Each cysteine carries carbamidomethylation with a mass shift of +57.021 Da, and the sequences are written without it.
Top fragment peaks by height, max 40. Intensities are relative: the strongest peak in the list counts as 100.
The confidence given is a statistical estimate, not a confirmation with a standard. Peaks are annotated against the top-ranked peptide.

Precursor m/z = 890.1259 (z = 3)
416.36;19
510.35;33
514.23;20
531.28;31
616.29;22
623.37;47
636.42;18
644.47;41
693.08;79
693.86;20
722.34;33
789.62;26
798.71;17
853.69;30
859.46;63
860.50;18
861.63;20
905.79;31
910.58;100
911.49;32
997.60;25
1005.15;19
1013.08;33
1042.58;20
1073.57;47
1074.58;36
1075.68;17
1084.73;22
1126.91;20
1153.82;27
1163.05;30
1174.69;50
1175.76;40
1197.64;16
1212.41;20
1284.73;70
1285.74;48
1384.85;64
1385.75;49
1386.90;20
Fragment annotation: 510.35 [y4] | 623.37 [y5 +I] | 722.34 [y6 +V] | 853.69 [y7 +M] | 910.58 [y8 +G] | 1073.57 [y9 +Y] | 1174.69 [y10 +T] | 1384.85 [y12 +PL] | 693.08 [y12^2] | 905.79 [y17^2] | 1013.08 [y19^2 +SK] | 416.36 [b4] | 531.28 [b5 +D] | 859.46 [b8 +ISK] | 1284.73 [b13] | 798.71 [b16^2 +PLT] | 514.23 [b5-NH3] | 789.62 [b16-H2O^2] | 616.29 [a6] | 644.47 [b6 or y11^2] | 860.50 [b8 13C] | 911.49 [y8 13C] | 1074.58 [y9 13C] | 1175.76 [y10 13C] | 1285.74 [b13 13C] | 1385.75 [y12 13C]
Assignment: VDSNDISKPGLGTPLTYGMVIDFTK
Conf.: 0.99
Other possibilities: nothing close
PTMs: none | Elemental formula: C119H190N28O39S | Theoretical neutral mass: 2667.3466 Da | Bond coverage: 12 of 24 | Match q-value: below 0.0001 | Protein's organism: Cutibacterium granulosum | Measured neutral mass: 2667.356 Da

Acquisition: The sample under study is from Cutibacterium granulosum DSM 20700. The proteins had been digested by trypsin. Instrument: Orbitrap Fusion Lumos; fragmentation: CID. Fragment m/z values are accurate only to about 0.5.